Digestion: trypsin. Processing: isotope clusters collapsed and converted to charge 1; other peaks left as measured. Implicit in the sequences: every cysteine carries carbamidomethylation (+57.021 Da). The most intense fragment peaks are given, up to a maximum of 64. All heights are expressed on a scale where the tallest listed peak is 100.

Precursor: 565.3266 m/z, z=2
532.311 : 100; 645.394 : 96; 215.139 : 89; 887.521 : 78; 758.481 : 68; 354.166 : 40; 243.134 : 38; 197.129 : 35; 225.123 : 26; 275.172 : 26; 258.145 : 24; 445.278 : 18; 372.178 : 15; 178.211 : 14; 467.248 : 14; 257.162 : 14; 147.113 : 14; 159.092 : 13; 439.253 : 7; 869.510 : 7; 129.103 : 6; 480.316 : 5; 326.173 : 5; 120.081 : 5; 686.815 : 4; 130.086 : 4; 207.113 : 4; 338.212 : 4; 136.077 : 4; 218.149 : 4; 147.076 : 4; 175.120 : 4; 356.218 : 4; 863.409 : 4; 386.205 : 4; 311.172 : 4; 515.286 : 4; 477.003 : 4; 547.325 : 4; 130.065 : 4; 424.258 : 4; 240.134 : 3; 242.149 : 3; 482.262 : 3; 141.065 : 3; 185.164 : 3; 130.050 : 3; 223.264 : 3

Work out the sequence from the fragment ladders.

With m/z 565.3266 and charge 2+, the precursor has a neutral mass of 1128.639 Da.

y ladder (C-terminus first), start = water + proton (19.018):
y1 147.113: +128.095 = K
y2 275.172: +128.059 = Q
y4 445.278: +170.106 = a gap that may be A + V, or G + L/I (this step gives no order)
y5 532.311: +87.033 = S
y6 645.394: +113.083 = L/I
y7 758.481: +113.087 = L/I
y8 887.521: +129.040 = E
Last y -> MH+ (whole peptide): 242.12 = a gap that may be E + L/I, or K + N (this step gives no order)

In the b series, reading runs from the N-terminus and begins at a proton (1.007):
b2 243.134: +242.127 = a gap that may be E + L/I, or K + N (this step gives no order)
b3 372.178: +129.044 = E

From these steps alone: <242.127>ELLS<170.106>QK. Leu and Ile weigh the same, so both are written L.

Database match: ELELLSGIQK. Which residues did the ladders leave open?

242.127: EL, 242.127 by calculation
170.106: GI, 170.106 by calculation
Its calculated mass is 1128.639 Da, and the precursor gives 1128.639.

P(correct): 99%
Explained peaks: y1 at 147.113, y2 at 275.172, y4 at 445.278, y5 at 532.311, y6 at 645.394, y7 at 758.481, y8 at 887.521, b2 at 243.134, b3 at 372.178, y1-H2O at 129.103, y1-NH3 at 130.086, y2-H2O at 257.162, y2-NH3 at 258.145, y5-NH3 at 515.286, y8-H2O at 869.510, b2-H2O at 225.123, b3-H2O at 354.166, b4-H2O at 467.248, a2 at 215.139, IQ internal at 242.149, LEL internal at 356.218, SGIQ internal at 386.205